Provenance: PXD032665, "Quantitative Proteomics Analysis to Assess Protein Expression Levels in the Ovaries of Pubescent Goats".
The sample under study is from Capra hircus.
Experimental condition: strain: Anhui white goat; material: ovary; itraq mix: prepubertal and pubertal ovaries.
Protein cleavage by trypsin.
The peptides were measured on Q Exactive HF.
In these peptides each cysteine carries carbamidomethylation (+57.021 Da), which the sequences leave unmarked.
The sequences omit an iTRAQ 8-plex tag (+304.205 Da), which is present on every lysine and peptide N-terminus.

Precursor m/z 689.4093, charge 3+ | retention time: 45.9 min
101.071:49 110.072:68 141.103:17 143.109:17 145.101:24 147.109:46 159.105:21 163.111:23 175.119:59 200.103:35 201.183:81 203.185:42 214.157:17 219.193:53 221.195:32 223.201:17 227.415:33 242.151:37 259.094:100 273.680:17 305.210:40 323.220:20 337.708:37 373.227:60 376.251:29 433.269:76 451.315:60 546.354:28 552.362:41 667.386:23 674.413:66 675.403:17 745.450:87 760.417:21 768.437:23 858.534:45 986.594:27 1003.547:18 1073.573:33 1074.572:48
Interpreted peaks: 451.32 y1 +K, 552.36 y2 +T, 667.39 y3 +D, 768.44 y4 +T, 433.27 b1 +Q, 546.35 b2 +L, 674.41 b3 +Q, 745.45 b4 +A, 858.53 b5 +L, 986.59 b6 +Q, 101.07 Imm-Q, 305.21 whole tag
Top candidate: QLQALQAQLTDTK [firm, 99%]
Modified residues: only the fixed ones
Molecular formula: C76[13C]14H156N24[15N]2O28
Mass error: +3.3 ppm
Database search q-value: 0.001